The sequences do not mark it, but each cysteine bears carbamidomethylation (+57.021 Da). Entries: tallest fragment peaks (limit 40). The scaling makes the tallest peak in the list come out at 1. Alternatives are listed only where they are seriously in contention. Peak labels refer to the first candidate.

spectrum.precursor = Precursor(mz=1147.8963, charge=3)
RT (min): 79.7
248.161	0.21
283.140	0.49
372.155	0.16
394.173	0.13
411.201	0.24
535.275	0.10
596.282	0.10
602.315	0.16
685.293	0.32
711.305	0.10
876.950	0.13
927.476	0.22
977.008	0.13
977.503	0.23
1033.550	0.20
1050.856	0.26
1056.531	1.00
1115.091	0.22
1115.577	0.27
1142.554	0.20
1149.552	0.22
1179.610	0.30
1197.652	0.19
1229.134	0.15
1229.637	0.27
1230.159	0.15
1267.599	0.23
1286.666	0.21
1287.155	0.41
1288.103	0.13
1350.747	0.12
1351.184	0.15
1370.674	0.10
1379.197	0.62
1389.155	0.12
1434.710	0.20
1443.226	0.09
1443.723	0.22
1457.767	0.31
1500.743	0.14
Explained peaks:
- y2 +TK, 248.16
- y5 +TAD, 535.28
- y13, 1197.65
- y15 +PY, 1457.77
- y18++ +GTH, 876.95
- y19++ +T, 927.48
- y20++ +V, 977.01
- y21++ +L, 1033.55
- y22++ +Y, 1115.09
- y23++ +E, 1179.61
- y24++ +V, 1229.13
- y25++ +D, 1286.67
- y27++ +GQ, 1379.20
- y28++ +Q, 1443.23
- y31+++ +PAN, 1056.53
- b3 +[Gln->pyro-Glu]-QYP, 372.16
- b6 +ANQ, 685.29
- y27-NH3++, 1370.67
- y28-NH3++, 1434.71
- b27-NH3++, 1389.16
- internal-PAN, 283.14
- internal-PANQ, 411.20
- internal-PANQGQ, 596.28
- y20++ isotope, 977.50
- y24++ isotope, 1229.64
- y28++ isotope, 1443.72
Matches:
* [Gln->pyro-Glu]-QYPANQGQDVEYLVTGTHPYPAGPGVALTADTK (strong, 90%)
Modified residues: cyclisation to pyroglutamate on the N-terminus; Molecular formula: C154H229N39O51; Monoisotopic mass: 3440.6525 Da; Precursor mass error: +4.2 ppm; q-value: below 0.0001; Protein's organism: Mus musculus; Order taken from the database: Q1-Y2, A4-N5, G7-Q8, G16-H18, P19-Y20, P21-L28, T29-D31, T32-K33

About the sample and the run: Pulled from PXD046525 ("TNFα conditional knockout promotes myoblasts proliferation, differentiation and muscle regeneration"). Derived from Mus musculus. Recorded for this sample: material: primary myoblasts; genotype: floxed control (Tnf flox); time: 2 days differentiation; extract: nuclear protein fraction. Digestion was done with trypsin. The mass spectrometer used was Orbitrap Exploris 480, with HCD as the fragmentation method.